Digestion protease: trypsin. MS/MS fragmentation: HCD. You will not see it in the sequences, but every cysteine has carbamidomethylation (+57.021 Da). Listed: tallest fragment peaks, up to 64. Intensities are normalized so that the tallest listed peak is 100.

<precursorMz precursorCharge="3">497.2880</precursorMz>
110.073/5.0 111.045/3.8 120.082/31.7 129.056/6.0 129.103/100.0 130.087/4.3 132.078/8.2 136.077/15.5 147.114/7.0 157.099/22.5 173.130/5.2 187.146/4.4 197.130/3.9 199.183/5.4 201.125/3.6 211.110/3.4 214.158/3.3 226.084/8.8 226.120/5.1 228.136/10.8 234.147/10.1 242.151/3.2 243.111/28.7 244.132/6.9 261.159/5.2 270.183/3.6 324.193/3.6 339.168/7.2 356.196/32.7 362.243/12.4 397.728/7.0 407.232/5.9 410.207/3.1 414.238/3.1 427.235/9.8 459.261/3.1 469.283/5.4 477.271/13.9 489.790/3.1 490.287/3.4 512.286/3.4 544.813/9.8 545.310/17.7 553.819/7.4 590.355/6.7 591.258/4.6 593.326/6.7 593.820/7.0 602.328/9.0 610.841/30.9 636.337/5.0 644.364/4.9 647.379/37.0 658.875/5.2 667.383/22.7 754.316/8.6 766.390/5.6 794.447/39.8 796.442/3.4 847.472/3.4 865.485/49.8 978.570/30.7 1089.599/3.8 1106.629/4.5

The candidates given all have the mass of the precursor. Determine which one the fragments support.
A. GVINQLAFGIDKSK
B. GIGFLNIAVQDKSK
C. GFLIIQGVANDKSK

(A)

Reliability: 99%
Fragment ions:
120.08,imm. F
129.10,a2
130.09,y1-NH3
147.11,y1
157.10,b2
214.16,int(QL-CO)
228.14,int(IN)
234.15,y2
242.15,int(QL)
243.11,int(NQ)
244.13,int(DK)
270.18,b3
324.19,y6++
356.20,int(INQ)
362.24,y3
397.73,y7++
414.24,int(GIDK)
427.24,int(NQLA)
459.26,y4-H2O
469.28,int(INQL)
477.27,y4
489.79,y9++
490.29,y9++ M+1
512.29,b5
544.81,y10-H2O++
545.31,y10-NH3++
553.82,y10++
590.36,y5
602.33,y11-NH3++
610.84,y11++
647.38,y6
658.88,y12-NH3++
667.38,y12++
794.45,y7
847.47,y8-H2O
865.49,y8
978.57,y9
1089.60,y10-NH3
1106.63,y10